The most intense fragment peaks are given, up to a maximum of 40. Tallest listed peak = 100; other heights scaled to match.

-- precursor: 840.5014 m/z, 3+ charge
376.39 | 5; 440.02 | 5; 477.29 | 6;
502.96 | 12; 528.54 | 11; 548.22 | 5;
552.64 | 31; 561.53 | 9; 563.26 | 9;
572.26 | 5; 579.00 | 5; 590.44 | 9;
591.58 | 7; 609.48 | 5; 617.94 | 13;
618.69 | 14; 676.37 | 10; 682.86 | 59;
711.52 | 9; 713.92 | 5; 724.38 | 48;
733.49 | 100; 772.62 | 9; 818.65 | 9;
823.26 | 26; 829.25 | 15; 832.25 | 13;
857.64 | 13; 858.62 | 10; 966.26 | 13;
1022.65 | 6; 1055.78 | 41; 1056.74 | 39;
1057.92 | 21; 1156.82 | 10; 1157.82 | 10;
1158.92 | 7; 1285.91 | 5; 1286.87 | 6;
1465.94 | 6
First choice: [+229.1629]-ELHGLVGSVLETPTPAVLTK[+229.1629] - 0.99
Modifications: a TMT 6/10/11-plex tag on the N-terminus and a TMT 6/10/11-plex tag on K20
Calculated mass: 2518.4776 Da
Precursor error: +1.9 ppm
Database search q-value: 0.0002
Protein: SH3 domain-containing protein (PAPYR_6438, A0ABQ8UF51)
Location: 1582-1601
Observed mass: 2518.482 Da
Order taken from the database: E1-H3, G4-V6, G7-S8, P13-T14, P15-V17
Annotated peaks:
376.39	y_1
440.02	b_6^2
477.29	y_2
528.54	y_8^2
552.64	b_9-H2O^2
561.53	b_9^2
579.00	y_9^2
590.44	y_3
609.48	b_3
617.94	b_10^2
682.86	b_11^2
772.62	b_13-H2O^2
823.26	b_14-H2O^2
832.25	b_14^2
857.64	y_6
1022.65	b_8
1055.78	y_8
1156.82	y_9
1285.91	y_10

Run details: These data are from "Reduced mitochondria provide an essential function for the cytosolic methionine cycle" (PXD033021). Source organism: Paratrimastix pyriformis. Sample details: material: cells; tmt channels: differential centrifugation subcellular fractions (LOPIT). The sample was digested using trypsin. Mass spectrometer Orbitrap Fusion, fragmentation CID. Fragment m/z values are accurate only to about 0.5.